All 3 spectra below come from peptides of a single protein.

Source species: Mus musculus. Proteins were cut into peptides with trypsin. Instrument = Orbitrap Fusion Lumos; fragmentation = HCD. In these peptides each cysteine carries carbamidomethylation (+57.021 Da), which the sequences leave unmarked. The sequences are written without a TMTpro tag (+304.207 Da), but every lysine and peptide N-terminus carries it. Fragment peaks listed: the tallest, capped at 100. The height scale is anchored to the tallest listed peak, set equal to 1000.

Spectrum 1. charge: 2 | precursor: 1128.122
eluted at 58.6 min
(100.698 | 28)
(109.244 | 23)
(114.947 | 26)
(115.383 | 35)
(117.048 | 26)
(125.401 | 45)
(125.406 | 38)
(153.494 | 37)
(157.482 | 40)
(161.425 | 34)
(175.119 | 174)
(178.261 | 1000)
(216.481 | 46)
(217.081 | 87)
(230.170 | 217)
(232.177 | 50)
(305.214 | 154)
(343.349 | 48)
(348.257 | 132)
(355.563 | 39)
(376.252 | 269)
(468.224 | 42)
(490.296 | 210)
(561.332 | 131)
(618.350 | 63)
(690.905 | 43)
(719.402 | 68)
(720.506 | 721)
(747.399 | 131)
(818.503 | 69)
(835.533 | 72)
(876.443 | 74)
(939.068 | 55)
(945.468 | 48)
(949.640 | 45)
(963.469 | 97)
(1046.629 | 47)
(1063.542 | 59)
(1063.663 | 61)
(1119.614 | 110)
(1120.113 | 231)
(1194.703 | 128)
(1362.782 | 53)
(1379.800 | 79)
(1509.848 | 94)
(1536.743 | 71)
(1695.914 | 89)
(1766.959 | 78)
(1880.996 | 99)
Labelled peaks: y1 175.119, y3 720.506, y4 835.533, y9 1379.800, b1 376.252, b2 490.296, b3 561.332, b4 618.350, b5 747.399, b6 876.443, b7 963.469, y4-NH3 818.503, y9-NH3 1362.782, b7-H2O 945.468, a1 348.257, a5 719.402, precursor-NH3 2+ 1119.614, internal ES 217.081, tag ion 305.214, precursor-NH3 2+ iso1 1120.113
Best candidate: ANAGEESVMNLDKLR
Match probability: 0.99

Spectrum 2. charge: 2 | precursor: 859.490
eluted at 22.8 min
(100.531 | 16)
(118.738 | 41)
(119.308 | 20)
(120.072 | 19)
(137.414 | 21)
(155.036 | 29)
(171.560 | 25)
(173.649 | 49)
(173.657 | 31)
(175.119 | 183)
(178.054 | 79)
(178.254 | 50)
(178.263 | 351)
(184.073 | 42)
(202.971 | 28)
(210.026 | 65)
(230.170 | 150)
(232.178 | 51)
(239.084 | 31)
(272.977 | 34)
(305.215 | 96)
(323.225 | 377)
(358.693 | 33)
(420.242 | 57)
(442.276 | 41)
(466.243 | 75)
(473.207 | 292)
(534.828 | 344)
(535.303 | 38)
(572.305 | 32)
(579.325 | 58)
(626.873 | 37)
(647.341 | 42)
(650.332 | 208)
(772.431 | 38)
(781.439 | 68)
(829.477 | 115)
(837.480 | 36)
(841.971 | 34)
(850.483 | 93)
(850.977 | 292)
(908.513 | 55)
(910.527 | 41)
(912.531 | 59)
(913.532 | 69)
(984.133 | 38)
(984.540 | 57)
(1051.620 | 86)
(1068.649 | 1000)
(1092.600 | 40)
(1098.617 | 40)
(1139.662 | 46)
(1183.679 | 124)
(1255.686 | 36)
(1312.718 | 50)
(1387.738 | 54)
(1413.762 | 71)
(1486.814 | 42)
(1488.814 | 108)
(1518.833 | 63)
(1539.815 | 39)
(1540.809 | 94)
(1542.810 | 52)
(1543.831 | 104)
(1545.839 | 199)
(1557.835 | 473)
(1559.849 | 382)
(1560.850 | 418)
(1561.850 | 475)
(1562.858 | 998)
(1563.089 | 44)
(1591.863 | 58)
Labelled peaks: y1 175.119, y3 466.243, y4 579.325, y6 1068.649, y6 2+ 534.828, y7 1183.679, y8 1312.718, b2 535.303, b3 650.332, b5 1139.662, b6 2+ 626.873, b8 2+ 772.431, y6-NH3 1051.620, precursor-H2O 2+ 850.483, precursor-NH3 2+ 850.977, tag ion 305.215
Best candidate: TEDGKIYQR
Match probability: 0.99

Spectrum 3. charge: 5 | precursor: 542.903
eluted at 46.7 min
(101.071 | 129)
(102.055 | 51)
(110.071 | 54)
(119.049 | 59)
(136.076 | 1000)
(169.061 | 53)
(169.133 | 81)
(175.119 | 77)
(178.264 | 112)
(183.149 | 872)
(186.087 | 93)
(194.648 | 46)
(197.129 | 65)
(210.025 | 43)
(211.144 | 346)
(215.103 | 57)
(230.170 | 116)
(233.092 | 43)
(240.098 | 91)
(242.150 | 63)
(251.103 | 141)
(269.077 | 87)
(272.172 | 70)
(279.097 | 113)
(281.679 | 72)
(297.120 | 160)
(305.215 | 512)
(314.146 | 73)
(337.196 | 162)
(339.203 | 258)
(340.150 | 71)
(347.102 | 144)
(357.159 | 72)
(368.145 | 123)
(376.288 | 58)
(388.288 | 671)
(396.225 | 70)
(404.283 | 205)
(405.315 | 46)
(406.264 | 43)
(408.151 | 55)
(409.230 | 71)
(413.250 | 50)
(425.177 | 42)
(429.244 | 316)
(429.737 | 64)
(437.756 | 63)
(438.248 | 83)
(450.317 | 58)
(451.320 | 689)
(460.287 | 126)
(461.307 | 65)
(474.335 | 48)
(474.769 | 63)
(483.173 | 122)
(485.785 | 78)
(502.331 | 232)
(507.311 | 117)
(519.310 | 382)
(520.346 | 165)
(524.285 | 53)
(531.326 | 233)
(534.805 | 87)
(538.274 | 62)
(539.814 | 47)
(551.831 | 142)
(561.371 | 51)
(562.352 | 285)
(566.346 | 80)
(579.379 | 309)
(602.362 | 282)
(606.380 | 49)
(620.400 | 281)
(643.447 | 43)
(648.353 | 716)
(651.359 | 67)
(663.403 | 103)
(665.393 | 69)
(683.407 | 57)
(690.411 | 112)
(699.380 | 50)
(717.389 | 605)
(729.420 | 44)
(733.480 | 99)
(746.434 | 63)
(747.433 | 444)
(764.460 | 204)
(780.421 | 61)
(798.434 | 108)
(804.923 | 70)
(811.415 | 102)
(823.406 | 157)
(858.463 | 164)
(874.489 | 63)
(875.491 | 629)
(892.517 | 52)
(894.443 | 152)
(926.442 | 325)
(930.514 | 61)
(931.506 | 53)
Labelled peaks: y1 451.320, y2 579.379, y4 764.460, y5 892.517, y7 2+ 551.831, b1 404.283, b2 519.310, b3 648.353, b4 811.415, b5 926.442, b8 2+ 804.923, y2-H2O 561.371, y2-NH3 562.352, y2-NH3 2+ 281.679, y3-NH3 690.411, y4-NH3 747.433, y5-NH3 875.491, y5-NH3 2+ 438.248, a1 376.288, internal QGQ 314.146, internal PIQ 339.203, internal PIQG 396.225, internal PIQGQ 524.285, internal KPI 643.447, internal YSK-H2O 665.393, internal YSK 683.407, internal DYSK 798.434, imm. Q 101.071, imm. E 102.055, imm. Y 136.076, tag ion 305.215
Best candidate: VDEYDYSKPIQGQQK
Match probability: 0.99
Likely also present: TTLLAGDIEHPR [z=3] - y1 175.119, y2 272.172, y3 409.230, b2 507.311, y4 538.274, y5 651.359, b4 733.480, y7 823.406, y8 894.443

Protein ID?
Succinate dehydrogenase [ubiquinone] flavoprotein subunit, mitochondrial (Sdha, Q8K2B3).

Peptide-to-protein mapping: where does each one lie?
TEDGKIYQR (163-171), ANAGEESVMNLDKLR (486-500), VDEYDYSKPIQGQQK (601-615).

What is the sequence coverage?
39 of 664 residues, which is 6%.